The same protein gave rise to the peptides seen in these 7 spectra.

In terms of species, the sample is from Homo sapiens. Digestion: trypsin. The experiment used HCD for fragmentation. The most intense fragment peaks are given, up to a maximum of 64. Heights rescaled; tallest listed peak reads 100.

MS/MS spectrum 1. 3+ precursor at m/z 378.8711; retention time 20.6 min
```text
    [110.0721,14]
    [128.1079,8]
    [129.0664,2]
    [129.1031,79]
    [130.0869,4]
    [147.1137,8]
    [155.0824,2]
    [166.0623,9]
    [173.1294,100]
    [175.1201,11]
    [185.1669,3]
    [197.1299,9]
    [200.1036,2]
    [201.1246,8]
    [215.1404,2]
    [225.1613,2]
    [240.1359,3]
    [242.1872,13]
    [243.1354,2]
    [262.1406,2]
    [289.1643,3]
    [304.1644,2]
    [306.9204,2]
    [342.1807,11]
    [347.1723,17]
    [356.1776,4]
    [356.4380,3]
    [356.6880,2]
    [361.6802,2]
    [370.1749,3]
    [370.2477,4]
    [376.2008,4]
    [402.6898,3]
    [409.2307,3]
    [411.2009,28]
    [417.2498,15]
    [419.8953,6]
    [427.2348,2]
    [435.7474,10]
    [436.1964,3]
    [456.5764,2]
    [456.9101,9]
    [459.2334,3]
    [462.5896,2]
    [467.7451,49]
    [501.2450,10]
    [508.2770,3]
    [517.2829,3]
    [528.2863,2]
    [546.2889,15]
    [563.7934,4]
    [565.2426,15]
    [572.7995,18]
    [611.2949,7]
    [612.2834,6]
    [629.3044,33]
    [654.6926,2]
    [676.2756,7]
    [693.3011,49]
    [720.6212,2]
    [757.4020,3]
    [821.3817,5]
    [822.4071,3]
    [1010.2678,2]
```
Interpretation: TVLKQEM[+15.9949]NR (99%)
Interpreted peaks: 175.1201: y1 +R, 289.1643: y2 +N, 436.1964: y3 +M[+15.9949], 565.2426: y4 +E, 693.3011: y5 +Q, 411.2009: y6++ +K, 467.7451: y7++ +L, 517.2829: y8++ +V, 201.1246: b2 +TV, 501.2450: y4-CH4SO, 629.3044: y5-CH4SO, 676.2756: y5-NH3, 757.4020: y6-CH4SO, 402.6898: y6-NH3++, 435.7474: y7-CH4SO++, 459.2334: y7-NH3++, 508.2770: y8-H2O++, 173.1294: a2, 242.1872: internal-LK, 370.2477: internal-LKQ

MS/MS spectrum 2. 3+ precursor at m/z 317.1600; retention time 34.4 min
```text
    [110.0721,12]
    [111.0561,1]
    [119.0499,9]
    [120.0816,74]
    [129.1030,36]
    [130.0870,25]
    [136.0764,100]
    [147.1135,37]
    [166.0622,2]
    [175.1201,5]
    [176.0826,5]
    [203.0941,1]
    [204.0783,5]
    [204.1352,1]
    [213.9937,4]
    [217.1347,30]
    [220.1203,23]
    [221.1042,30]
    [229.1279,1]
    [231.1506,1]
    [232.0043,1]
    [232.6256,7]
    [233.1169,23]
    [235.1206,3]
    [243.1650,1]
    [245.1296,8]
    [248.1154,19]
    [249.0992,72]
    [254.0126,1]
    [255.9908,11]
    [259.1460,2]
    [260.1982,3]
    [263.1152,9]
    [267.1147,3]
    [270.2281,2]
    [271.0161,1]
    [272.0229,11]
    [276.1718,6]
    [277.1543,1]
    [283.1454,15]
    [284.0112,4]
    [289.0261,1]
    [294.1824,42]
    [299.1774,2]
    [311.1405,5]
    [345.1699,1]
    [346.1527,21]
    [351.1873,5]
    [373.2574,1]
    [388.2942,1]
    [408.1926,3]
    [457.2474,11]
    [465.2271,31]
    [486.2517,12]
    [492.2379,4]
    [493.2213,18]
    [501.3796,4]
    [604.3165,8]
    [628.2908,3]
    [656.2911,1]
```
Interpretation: [-17.0265]-QHPFYFK (95%)
Interpreted peaks: 147.1135: y1 +K, 294.1824: y2 +F, 457.2474: y3 +Y, 229.1279: y3++, 604.3165: y4 +F, 351.1873: y5++ +P, 249.0992: b2 +[-17.0265]-QH, 346.1527: b3 +P, 493.2213: b4 +F, 656.2911: b5 +Y, 129.1030: y1-H2O, 130.0870: y1-NH3, 276.1718: y2-H2O, 277.1543: y2-NH3, 221.1042: a2, 465.2271: a4, 628.2908: a5, 217.1347: internal-PF-CO, 235.1206: internal-HP, 245.1296: internal-PF, 283.1454: internal-FY-CO, 311.1405: internal-FY, 408.1926: internal-PFY, 110.0721: imm H, 120.0816: imm F, 136.0764: imm Y

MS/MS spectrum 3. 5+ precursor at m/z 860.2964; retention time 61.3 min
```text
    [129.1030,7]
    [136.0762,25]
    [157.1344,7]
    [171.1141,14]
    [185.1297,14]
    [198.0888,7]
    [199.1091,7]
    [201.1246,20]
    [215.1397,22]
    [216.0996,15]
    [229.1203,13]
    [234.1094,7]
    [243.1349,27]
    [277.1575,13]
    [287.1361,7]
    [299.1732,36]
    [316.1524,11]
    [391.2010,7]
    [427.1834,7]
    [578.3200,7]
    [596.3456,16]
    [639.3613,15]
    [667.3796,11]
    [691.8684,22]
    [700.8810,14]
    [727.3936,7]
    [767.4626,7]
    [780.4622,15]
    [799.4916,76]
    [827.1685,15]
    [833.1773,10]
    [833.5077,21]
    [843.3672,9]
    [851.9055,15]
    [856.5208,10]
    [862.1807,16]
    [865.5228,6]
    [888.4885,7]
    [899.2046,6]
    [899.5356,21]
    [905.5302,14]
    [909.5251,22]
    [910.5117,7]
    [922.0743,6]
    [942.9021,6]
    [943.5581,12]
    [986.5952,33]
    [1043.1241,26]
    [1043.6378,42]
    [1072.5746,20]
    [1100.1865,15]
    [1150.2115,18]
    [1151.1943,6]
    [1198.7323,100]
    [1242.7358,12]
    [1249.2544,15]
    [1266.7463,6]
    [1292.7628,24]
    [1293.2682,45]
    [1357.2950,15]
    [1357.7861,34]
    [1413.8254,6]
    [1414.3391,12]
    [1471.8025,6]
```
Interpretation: IGQPSIALEYINTAIESTPTLIELFLVKAKIYKHAGNIK (99%)
Interpreted peaks: 639.3613: y6, 767.4626: y7 +K, 1242.7358: y11, 865.5228: y15++, 922.0743: y16++ +L, 986.5952: y17++ +E, 1043.1241: y18++ +I, 1150.2115: y20++ +TL, 1198.7323: y21++ +P, 799.4916: y21+++, 1249.2544: y22++ +T, 833.1773: y22+++, 1292.7628: y23++ +S, 862.1807: y23+++, 1357.2950: y24++ +E, 1413.8254: y25++ +I, 942.9021: y25+++, 171.1141: b2 +IG, 299.1732: b3 +Q, 596.3456: b6 +PSI, 667.3796: b7 +A, 780.4622: b8 +L, 909.5251: b9 +E, 1072.5746: b10 +Y, 1471.8025: b14, 129.1030: y1-H2O, 157.1344: internal-IA-CO, 185.1297: internal-IA, 198.0888: internal-NT-H2O, 199.1091: internal-TP, 201.1246: internal-SI, 215.1397: internal-TL, 216.0996: internal-NT, 243.1349: internal-LE, 277.1575: internal-YI, 287.1361: internal-NTA, 391.2010: internal-YIN, 136.0762: imm Y, 833.5077: y22+++ isotope, 1293.2682: y23++ isotope, 1357.7861: y24++ isotope, 1414.3391: y25++ isotope

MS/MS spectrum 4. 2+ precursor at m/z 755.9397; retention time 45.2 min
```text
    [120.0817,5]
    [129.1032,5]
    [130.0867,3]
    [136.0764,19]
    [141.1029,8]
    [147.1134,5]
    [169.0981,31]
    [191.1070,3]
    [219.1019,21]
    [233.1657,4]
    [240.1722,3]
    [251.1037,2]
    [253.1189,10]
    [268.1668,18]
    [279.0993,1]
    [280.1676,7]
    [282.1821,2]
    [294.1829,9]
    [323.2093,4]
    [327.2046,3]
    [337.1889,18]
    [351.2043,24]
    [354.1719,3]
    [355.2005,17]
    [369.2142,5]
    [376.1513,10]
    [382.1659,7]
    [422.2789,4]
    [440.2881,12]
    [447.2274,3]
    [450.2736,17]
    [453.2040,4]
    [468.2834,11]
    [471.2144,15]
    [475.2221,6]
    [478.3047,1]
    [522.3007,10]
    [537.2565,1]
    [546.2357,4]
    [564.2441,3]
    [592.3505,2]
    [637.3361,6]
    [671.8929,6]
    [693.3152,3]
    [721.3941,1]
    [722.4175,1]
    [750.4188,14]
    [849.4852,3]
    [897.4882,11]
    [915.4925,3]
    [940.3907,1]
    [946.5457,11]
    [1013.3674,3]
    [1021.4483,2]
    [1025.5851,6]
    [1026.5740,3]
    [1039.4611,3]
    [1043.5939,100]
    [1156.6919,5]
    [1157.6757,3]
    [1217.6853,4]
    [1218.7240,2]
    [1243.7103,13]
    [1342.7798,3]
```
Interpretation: PAVSLPPKENALFK (99%)
Interpreted peaks: 147.1134: y1 +K, 294.1829: y2 +F, 478.3047: y4 +AL, 592.3505: y5 +N, 721.3941: y6 +E, 849.4852: y7 +K, 946.5457: y8 +P, 1043.5939: y9 +P, 522.3007: y9++, 1243.7103: y11 +SL, 1342.7798: y12 +V, 671.8929: y12++, 169.0981: b2 +PA, 268.1668: b3 +V, 355.2005: b4 +S, 468.2834: b5 +L, 1217.6853: b12, 129.1032: y1-H2O, 130.0867: y1-NH3, 1025.5851: y9-H2O, 1026.5740: y9-NH3, 337.1889: b4-H2O, 450.2736: b5-H2O, 141.1029: a2, 240.1722: a3, 327.2046: a4, 440.2881: a5, 323.2093: internal-PPK, 637.3361: internal-PPKENA, 120.0817: imm F

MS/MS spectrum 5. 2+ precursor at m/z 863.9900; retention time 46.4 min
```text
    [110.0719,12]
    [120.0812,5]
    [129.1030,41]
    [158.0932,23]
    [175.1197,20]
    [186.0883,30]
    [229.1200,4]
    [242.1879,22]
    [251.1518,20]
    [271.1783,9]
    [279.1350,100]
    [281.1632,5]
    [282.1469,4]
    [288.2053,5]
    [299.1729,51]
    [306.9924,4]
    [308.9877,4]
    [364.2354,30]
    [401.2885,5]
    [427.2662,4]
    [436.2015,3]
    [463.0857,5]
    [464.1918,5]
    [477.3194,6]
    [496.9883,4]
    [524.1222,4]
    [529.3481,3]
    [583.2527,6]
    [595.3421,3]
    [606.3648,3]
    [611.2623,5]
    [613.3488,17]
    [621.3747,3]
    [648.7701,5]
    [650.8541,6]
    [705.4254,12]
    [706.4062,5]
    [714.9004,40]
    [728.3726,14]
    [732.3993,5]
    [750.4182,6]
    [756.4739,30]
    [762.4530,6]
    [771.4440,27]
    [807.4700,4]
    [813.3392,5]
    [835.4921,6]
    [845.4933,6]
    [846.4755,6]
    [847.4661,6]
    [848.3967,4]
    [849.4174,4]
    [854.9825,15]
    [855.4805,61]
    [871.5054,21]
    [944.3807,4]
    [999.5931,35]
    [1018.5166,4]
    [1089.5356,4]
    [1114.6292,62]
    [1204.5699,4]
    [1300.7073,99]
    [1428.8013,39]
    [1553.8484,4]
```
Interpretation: NALKWDKDNLQILR (99%)
Interpreted peaks: 175.1197: y1 +R, 288.2053: y2 +L, 401.2885: y3 +I, 529.3481: y4 +Q, 756.4739: y6 +NL, 871.5054: y7 +D, 999.5931: y8 +K, 1114.6292: y9 +D, 1300.7073: y10 +W, 650.8541: y10++, 1428.8013: y11 +K, 714.9004: y11++, 771.4440: y12++ +L, 186.0883: b2 +NA, 299.1729: b3 +L, 427.2662: b4 +K, 613.3488: b5 +W, 728.3726: b6 +D, 762.4530: y12-H2O++, 281.1632: b3-H2O, 282.1469: b3-NH3, 595.3421: b5-H2O, 158.0932: a2, 271.1783: a3, 854.9825: parent-H2O++, 855.4805: parent-NH3++, 242.1879: internal-LK

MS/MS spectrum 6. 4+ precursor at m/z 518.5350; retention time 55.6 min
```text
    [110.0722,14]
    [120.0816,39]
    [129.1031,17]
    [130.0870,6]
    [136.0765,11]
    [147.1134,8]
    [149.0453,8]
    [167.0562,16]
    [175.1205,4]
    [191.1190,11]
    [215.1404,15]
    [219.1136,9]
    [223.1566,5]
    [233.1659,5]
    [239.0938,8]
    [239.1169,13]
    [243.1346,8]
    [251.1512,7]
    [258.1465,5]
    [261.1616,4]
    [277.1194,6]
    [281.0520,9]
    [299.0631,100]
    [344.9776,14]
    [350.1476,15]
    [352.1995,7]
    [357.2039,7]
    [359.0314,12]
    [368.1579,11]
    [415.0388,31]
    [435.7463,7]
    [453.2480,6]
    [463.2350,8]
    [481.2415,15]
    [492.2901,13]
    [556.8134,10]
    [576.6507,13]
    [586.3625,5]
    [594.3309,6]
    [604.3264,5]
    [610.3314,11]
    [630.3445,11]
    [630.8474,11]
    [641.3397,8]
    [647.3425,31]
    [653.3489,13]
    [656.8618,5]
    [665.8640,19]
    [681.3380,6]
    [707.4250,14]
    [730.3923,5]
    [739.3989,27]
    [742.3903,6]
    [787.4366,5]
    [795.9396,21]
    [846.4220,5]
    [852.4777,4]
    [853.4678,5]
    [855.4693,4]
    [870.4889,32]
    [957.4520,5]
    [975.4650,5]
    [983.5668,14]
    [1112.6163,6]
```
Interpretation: IETHLFAFEIYFRKEK (99%)
Interpreted peaks: 147.1134: y1 +K, 707.4250: y5, 870.4889: y6 +Y, 435.7463: y6++, 983.5668: y7 +I, 492.2901: y7++, 1112.6163: y8 +E, 556.8134: y8++, 630.3445: y9++ +F, 665.8640: y10++ +A, 739.3989: y11++ +F, 795.9396: y12++ +L, 576.6507: y13+++ +H, 610.3314: y14+++ +T, 653.3489: y15+++ +E, 243.1346: b2 +IE, 481.2415: b4 +TH, 594.3309: b5 +L, 129.1031: y1-H2O, 130.0870: y1-NH3, 258.1465: y2-H2O, 852.4777: y6-H2O, 853.4678: y6-NH3, 656.8618: y10-H2O++, 730.3923: y11-H2O++, 787.4366: y12-NH3++, 855.4693: y13-H2O++, 463.2350: b4-H2O, 215.1404: a2, 453.2480: a4, 191.1190: internal-FA-CO, 219.1136: internal-FA, 223.1566: internal-HL-CO, 233.1659: internal-LF-CO, 239.1169: internal-TH, 251.1512: internal-HL, 261.1616: internal-LF, 277.1194: internal-FE, 350.1476: internal-ETH-H2O, 352.1995: internal-THL, 368.1579: internal-ETH, 110.0722: imm H, 120.0816: imm F, 136.0765: imm Y, 630.8474: y9++ isotope

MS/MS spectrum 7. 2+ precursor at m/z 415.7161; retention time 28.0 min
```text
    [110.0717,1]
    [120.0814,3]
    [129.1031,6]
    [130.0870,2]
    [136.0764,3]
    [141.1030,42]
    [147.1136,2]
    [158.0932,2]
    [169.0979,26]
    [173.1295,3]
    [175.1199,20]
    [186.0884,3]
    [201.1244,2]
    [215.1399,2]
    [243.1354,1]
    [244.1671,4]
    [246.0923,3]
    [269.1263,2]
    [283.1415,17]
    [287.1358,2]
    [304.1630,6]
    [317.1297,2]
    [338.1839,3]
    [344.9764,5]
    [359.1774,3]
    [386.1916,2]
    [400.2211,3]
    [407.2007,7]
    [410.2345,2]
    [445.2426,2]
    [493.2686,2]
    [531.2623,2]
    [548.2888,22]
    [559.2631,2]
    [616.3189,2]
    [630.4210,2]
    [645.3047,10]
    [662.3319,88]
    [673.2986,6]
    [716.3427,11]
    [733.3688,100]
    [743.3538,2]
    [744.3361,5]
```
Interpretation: PANMLER (99%)
Interpreted peaks: 175.1199: y1 +R, 304.1630: y2 +E, 548.2888: y4 +ML, 662.3319: y5 +N, 733.3688: y6 +A, 169.0979: b2 +PA, 283.1415: b3 +N, 158.0932: y1-NH3, 287.1358: y2-NH3, 400.2211: y3-NH3, 531.2623: y4-NH3, 645.3047: y5-NH3, 716.3427: y6-NH3, 141.1030: a2, 407.2007: parent-NH3++, 186.0884: internal-AN, 215.1399: internal-LE-CO, 243.1354: internal-LE, 246.0923: internal-NM, 317.1297: internal-ANM, 359.1774: internal-NML

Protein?
N-alpha-acetyltransferase 15, NatA auxiliary subunit (NAA15, Q9BXJ9).

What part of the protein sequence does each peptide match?
PAVSLPPKENALFK (2-15), NALKWDKDNLQILR (105-118), PANMLER (270-276), IGQPSIALEYINTAIESTPTLIELFLVKAKIYKHAGNIK (387-425), QHPFYFK (550-556), IETHLFAFEIYFRKEK (672-687), TVLKQEMNR (732-740).

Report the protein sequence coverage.
Coverage by residue: 106 of 866 (12%).